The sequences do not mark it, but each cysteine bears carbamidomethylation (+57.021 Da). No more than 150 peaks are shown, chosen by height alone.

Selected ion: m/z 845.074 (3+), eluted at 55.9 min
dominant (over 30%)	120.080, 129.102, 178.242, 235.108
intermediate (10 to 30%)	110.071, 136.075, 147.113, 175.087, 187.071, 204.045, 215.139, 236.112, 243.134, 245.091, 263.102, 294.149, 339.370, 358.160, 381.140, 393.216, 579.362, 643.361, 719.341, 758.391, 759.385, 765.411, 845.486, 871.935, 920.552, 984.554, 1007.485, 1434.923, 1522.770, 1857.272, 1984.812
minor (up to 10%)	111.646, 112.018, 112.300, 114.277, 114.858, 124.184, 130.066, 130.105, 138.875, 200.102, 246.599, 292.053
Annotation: 235.108 [a2], 120.080 [imm. F], 129.102 [y1-18], 215.139 [int. TL], 243.134 [int. EL], 263.102 [b2], 579.362 [y5-64], 294.149 [y2], 984.554 [y8], 110.071 [imm. H], 758.391 [y6], 871.935 [y15^2], 643.361 [y5], 147.113 [y1], 920.552 [y8-64], 393.216 [y3], 245.091 [b2-18], 236.112 [a2 iso1], 187.071 [int. EG], 200.102 [int. AQ], 130.105 [y1-18 iso1]
Rank 1: DFQEGTLTEAEAQELIDHIVM[Oxidation]K - fairly confident, 90%
Mods: oxidation on M21 | Elemental formula: C109H173N27O40S | Theoretical neutral mass: 2532.2054 Da | Cleavages seen: 8 of 21

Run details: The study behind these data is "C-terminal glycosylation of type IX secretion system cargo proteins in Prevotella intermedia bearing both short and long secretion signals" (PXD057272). The sample comes from Prevotella intermedia ATCC 25611 = DSM 20706. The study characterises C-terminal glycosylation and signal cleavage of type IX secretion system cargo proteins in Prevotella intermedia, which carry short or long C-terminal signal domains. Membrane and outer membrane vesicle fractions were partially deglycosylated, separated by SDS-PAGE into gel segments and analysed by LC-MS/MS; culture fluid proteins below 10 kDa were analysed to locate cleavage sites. Sample conditions: strain: ATCC 25611; medium: brain-heart infusion and tryptic soy broth with hemin, vitamin K and cysteine; time: 24 h growth. The proteins were cleaved with trypsin. Instrument used: Orbitrap Fusion Lumos.